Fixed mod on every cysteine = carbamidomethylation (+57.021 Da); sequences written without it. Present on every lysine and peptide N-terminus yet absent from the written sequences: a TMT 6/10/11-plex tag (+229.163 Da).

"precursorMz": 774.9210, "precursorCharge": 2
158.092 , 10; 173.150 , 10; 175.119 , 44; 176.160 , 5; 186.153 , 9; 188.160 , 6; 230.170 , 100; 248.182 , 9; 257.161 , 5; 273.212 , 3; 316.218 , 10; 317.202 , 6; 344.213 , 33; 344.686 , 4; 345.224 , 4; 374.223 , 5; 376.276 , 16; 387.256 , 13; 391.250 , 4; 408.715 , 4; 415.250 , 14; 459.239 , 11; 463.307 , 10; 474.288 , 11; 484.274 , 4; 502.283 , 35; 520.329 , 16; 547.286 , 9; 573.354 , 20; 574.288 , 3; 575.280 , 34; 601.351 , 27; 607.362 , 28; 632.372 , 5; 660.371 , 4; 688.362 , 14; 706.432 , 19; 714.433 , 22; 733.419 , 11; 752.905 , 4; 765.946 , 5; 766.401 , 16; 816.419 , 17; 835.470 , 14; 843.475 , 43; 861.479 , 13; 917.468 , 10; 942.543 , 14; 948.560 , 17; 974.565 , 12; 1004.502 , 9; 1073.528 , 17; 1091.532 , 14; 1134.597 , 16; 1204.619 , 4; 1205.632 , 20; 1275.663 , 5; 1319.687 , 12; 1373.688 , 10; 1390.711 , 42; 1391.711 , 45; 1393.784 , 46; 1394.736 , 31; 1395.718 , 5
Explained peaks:
  175.119 y1 +R
  345.224 y3 +AV
  632.372 y6 +SSL
  733.419 y7 +T
  861.479 y8 +Q
  974.565 y9 +L
  1134.597 y10 +C
  1205.632 y11 +A
  344.213 b1 +N
  415.250 b2 +A
  575.280 b3 +C
  688.362 b4 +L
  816.419 b5 +Q
  917.468 b6 +T
  1004.502 b7 +S
  1091.532 b8 +S
  1204.619 b9 +L
  1275.663 b10 +A
  158.092 y1-NH3
  257.161 y2-NH3
  843.475 y8-H2O
  1073.528 b8-H2O
  316.218 a1
  387.256 a2
  547.286 a3
  660.371 a4
  766.401 prec-NH3++
  230.170 tag ion
Candidate peptides: {"NACLQTSSLAVR": "99%"}
Molecular formula: C61[13C]4H114N19[15N]O21S | Theoretical neutral mass: 1547.8293 Da | Precursor error: -1.2 ppm | Intensity explained: 49% | Bonds covered: 11 of 11 | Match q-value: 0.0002 | Species: Homo sapiens | Order taken from the database: none
Probably co-isolated: SGQVLEVSGSK/2 at m/z 774.96, with b2 374.223, y1 376.276, y2 463.307, b3 502.283, y3 520.329, b4 601.351, y4 607.362, y5 706.432, b5 714.433, y6 835.470, b7 942.543, y7 948.560

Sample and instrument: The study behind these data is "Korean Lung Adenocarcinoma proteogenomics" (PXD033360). The biological material was derived from Homo sapiens. Experimental condition: material: lung tissue; clinical group: never-smoker lung adenocarcinoma without EGFR or ALK alteration; extract: tryptic peptides, high-pH reversed-phase fraction, global proteome; fraction: 17. Protein digestion was performed with trypsin. MS/MS on Q Exactive, fragmentation by HCD.